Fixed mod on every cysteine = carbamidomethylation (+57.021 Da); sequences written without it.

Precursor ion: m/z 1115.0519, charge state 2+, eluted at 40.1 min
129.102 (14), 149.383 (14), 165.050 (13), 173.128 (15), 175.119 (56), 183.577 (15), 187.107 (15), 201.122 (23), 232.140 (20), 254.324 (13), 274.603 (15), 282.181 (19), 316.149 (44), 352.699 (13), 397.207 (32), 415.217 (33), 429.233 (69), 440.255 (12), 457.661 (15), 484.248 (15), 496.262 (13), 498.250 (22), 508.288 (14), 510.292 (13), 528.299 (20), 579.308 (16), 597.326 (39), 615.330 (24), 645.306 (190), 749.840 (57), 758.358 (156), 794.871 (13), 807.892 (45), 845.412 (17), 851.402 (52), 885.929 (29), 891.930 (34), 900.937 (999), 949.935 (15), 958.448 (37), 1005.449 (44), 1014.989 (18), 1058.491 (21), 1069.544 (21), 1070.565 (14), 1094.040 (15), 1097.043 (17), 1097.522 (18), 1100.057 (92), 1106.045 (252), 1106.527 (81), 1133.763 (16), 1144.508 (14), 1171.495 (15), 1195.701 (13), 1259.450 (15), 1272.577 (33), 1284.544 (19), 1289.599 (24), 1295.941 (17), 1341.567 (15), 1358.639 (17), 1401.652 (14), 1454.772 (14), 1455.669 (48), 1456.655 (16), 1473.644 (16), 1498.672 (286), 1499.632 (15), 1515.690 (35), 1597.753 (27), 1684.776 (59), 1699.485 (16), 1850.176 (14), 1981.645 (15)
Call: LSLDVSVPEQRCSSYYLGR (prob. 0.99)
Molecular formula: C96H153N27O32S | Calculated monoisotopic mass: 2228.0896 Da | Explained intensity: 79% | Cleavages seen: 13 of 18 | Precursor neutral mass: 2228.089 Da | Order not shown by the fragments: P8-E9, Q10-R11, S13-Y15, Y16-L17
Identified fragments: 900.937 y15++, 1498.672 y12-NH3, 1106.045 p-H2O++, 645.306 y10++, 758.358 y12++, 1106.527 p-NH3++, 429.233 b4, 1684.776 y14-NH3, 749.840 y12-NH3++, 175.119 y1, 851.402 y14++, 807.892 y13++, 316.149 int. SLD, 1005.449 y8, 597.326 b6-H2O, 958.448 y16++, 1515.690 y12, 891.930 y15-H2O++, 415.217 int. SLDV, 1272.577 y10-NH3, 1597.753 y13-NH3, 1289.599 y10, 615.330 b6, 201.122 b2, 1058.491 y18++, 528.299 b5, 232.140 y2, 1014.989 y17++, 845.412 y7, 949.935 y16-NH3++, 187.107 int. VS, 173.128 a2, 508.288 y4, 1144.508 y9-NH3, 510.292 b5-H2O

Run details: The technique used to fragment the peptides was HCD. Material: synthetic peptides.